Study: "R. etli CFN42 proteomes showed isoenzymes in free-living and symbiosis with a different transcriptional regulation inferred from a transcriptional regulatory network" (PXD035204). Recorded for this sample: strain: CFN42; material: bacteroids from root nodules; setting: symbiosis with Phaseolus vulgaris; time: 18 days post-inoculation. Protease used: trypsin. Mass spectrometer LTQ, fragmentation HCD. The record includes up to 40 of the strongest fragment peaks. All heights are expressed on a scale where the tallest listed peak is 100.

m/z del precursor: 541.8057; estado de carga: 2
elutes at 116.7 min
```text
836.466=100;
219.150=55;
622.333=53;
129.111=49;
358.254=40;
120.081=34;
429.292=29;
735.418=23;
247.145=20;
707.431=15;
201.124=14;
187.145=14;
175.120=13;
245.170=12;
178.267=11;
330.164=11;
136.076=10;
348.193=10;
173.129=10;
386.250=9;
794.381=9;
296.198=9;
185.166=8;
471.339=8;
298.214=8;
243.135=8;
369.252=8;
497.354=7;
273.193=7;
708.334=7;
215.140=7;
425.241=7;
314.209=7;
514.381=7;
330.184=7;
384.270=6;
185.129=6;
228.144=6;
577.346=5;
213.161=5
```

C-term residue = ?
R (arginine).

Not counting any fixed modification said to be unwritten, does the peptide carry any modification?
No.

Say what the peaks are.
- imm F, 120.081
- imm Y, 136.076
- internal VT-CO, 173.129
- y1, 175.120
- internal TL-CO, 187.145
- internal VT, 201.124
- internal TL, 215.140
- a2, 219.150
- b2, 247.145
- internal VTL-H2O, 296.198
- internal VTL, 314.209
- b3-H2O, 330.184
- b3, 348.193
- y5, 622.333
- y6, 735.418
- y7, 836.466

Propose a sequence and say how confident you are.
  FVTLGLNYR | 0.99